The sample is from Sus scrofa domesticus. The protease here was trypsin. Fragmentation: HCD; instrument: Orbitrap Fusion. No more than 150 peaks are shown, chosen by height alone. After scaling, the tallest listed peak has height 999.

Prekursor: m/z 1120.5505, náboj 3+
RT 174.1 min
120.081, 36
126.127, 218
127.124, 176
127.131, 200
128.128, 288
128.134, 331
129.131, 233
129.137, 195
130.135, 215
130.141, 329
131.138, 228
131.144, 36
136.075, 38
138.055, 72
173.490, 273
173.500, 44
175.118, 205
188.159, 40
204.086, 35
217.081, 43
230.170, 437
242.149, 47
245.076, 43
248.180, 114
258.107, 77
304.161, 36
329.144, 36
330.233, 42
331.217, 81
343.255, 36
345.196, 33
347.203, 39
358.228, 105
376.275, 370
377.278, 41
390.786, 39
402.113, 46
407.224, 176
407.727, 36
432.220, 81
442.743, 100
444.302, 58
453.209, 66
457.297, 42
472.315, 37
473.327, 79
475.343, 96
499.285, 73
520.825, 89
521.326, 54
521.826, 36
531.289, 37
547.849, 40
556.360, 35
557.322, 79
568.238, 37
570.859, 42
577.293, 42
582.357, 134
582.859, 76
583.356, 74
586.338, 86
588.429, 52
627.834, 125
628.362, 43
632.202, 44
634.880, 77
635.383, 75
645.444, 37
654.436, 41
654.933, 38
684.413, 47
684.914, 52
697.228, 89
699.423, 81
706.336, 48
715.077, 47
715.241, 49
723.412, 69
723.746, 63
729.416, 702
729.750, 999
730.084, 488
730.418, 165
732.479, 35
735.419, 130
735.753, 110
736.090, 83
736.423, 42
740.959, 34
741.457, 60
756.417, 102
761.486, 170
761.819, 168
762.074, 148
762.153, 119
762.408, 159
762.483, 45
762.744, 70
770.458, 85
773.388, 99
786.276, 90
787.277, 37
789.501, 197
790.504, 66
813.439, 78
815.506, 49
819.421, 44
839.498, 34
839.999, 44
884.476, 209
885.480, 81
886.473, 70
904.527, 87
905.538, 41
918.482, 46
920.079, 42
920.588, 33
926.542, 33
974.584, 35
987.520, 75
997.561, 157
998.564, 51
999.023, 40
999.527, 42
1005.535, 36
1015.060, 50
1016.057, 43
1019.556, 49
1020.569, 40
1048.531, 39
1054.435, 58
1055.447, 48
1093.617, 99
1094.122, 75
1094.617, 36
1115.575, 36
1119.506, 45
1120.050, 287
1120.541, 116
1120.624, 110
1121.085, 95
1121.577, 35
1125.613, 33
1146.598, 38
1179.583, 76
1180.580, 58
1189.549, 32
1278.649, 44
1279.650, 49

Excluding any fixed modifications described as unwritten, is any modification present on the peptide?
Modified: yes (a TMT 6/10/11-plex tag on the N-terminus).

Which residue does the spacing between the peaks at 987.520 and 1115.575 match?
Peak-to-peak difference 128.055; matches glutamine (Q), residue mass 128.059.

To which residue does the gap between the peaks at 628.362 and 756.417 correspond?
Gap: 128.055 | Match: glutamine (Q) | Residue mass: 128.059

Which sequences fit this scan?
(tmt)-AQGAAQGAIQEAMVDTQDTEQTLNQVQER, probability 0.98

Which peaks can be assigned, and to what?
ion	m/z
cleaved tag	230.170
reporter ion	128.134
reporter ion	130.141
reporter ion	128.128
reporter ion	129.131
reporter ion	131.138
reporter ion	126.127
reporter ion	130.135
b8	884.476
y1	175.118
reporter ion	127.131
reporter ion	129.137
reporter ion	127.124
b9	997.561
prec+++	1120.541
b6	756.417
y6	773.388
b8 isotope	885.480
y3	432.220
b4	557.322
b7	813.439
y8	987.520
y7	886.473
b9 isotope	998.564
b5	628.362
y4	531.289
reporter ion	131.144
y2	304.161
y9	1115.575
b10	1125.613

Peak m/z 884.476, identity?
m/z 884.476, ion b8, the first 8 residues (AQGAAQGA), charge 1+.

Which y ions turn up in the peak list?
y1, y2, y3, y4, y6, y7, y8 and y9.

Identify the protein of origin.
Laminin subunit beta-2 (LAMB2, A0A8D0Q8X1), residues 1705 to 1733 (not unique: other genes encoding it, 9).